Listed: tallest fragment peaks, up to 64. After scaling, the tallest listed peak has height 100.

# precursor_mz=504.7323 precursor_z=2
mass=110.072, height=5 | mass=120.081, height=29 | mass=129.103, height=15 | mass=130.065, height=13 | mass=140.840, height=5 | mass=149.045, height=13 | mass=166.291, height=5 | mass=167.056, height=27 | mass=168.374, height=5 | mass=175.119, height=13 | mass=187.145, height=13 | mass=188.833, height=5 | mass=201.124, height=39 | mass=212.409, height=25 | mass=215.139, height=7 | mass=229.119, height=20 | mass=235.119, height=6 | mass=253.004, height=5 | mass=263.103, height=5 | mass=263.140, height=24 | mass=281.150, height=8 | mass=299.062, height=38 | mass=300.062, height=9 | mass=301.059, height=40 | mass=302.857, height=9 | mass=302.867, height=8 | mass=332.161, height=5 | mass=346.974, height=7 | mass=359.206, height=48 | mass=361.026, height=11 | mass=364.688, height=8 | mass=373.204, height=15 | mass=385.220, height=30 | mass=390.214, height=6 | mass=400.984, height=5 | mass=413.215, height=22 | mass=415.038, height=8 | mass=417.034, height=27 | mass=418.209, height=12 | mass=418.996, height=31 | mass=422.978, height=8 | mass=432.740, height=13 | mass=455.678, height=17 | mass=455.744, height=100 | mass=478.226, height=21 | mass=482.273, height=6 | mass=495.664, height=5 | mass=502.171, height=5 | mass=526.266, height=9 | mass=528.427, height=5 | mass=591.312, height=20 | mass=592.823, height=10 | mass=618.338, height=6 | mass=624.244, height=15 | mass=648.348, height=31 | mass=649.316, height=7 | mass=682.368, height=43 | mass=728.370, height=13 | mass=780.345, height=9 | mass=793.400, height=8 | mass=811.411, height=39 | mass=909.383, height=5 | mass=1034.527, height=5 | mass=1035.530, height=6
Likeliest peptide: VERPPS[Phospho]PF
Confidence in the match: 99%
Modified residues: phosphorylation on S6 | Elemental formula: C43H66N11O15P | Theoretical neutral mass: 1007.4477 Da | Explained intensity: 41% | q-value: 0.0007 | Peptide ends: one end was not made by the enzyme
Fragment matches: 120.08 -> F immonium | 201.12 -> a2 | 229.12 -> b2 | 263.14 -> y2 | 332.16 -> y3-H3PO4 | 373.20 -> b7-H3PO4 2+ | 385.22 -> b3 | 455.74 -> precursor-H3PO4 2+ | 482.27 -> b4 | 526.27 -> y5-H3PO4 | 624.24 -> y5 | 648.35 -> b6-H3PO4 | 682.37 -> y6-H3PO4 | 780.35 -> y6 | 811.41 -> y7-H3PO4 | 909.38 -> y7

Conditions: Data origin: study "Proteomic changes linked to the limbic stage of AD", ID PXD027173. The sample originates from Homo sapiens. Sample details: material: brain tissue, entorhinal cortex; clinical group: Alzheimer's disease (Braak stage III-IV); extract: Fe(III)-IMAC phosphopeptide enrichment. The enzyme used for digestion was trypsin. Fragmentation: HCD; instrument: Q Exactive HF.